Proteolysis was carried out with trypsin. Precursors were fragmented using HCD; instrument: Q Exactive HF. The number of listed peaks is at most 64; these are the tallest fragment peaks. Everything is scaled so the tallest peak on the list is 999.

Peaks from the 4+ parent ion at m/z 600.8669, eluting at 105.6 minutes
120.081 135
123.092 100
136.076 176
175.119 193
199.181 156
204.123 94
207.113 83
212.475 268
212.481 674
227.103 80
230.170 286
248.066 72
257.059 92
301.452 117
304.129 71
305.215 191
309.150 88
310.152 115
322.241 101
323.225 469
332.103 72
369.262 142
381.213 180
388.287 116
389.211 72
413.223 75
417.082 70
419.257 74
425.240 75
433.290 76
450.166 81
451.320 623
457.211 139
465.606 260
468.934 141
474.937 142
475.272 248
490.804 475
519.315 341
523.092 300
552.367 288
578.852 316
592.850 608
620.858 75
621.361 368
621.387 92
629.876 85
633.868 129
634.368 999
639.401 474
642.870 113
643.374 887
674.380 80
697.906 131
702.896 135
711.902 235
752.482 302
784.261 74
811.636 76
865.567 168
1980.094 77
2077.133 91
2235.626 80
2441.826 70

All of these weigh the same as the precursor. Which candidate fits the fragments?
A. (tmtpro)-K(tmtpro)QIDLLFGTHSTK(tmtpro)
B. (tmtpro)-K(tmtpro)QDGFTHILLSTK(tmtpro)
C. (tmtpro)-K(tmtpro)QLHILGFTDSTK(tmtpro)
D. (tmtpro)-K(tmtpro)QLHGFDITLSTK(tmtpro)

B fits best. For the b and y ions, the match counts are 8 for A, 13 for B, 9 for C and 10 for D.

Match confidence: 99%
Marked peaks: b_6-H2O^2 at 634.368 | b_6^2 at 643.374 | y_1 at 451.320 | b_5^2 at 592.850 | b_3^2 at 490.804 | y_3 at 639.401 | b_4^2 at 519.315 | y_4 at 752.482 | y_2 at 552.367 | b_7^2 at 711.902 | whole tag at 305.215 | b_2 at 865.567 | b_1^2 at 369.262 | b_7^3 at 474.937 | imm(F) at 120.081 | b_7-H2O^2 at 702.896 | y_3-H2O at 621.387 | b_2^2 at 433.290